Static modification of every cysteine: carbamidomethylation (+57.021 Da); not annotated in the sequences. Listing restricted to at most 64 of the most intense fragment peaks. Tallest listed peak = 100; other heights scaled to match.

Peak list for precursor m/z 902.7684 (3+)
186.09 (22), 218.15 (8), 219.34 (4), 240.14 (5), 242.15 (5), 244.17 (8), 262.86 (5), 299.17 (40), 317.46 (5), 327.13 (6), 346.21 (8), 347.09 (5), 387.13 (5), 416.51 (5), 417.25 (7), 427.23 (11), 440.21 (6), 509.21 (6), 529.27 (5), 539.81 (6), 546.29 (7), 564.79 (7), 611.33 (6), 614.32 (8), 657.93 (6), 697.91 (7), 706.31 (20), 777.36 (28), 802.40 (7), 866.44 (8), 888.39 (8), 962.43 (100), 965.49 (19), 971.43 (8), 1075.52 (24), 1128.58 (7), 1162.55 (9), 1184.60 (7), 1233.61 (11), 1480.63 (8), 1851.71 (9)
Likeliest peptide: NAIQPDNIVYVMDASIGQACEAQAK, very strong, 99%
Elemental formula: C114H184N32O40S2
Monoisotopic mass: 2705.2789 Da
Precursor mass error: +1.7 ppm
Intensity explained: 72%
From protein: Signal recognition particle subunit SRP54 (SRP54, P61011)
Location: 210-234
Species: Homo sapiens
Interpreted peaks: y9 at 962.43, b3 at 299.17, y7 at 777.36, y10 at 1075.52, b2 at 186.09, y6 at 706.31, b9 at 965.49, b4 at 427.23, y11 at 1162.55, y2 at 218.15, y8-NH3 at 888.39, b8 at 866.44, y3 at 346.21, b10 at 1128.58, y5 at 546.29, y4 at 417.25, YVMD internal at 509.21, PDNI internal at 440.21, PDN internal at 327.13, IQ internal at 242.15

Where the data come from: The origin of the sample is Homo sapiens. Precursor fragmentation: HCD.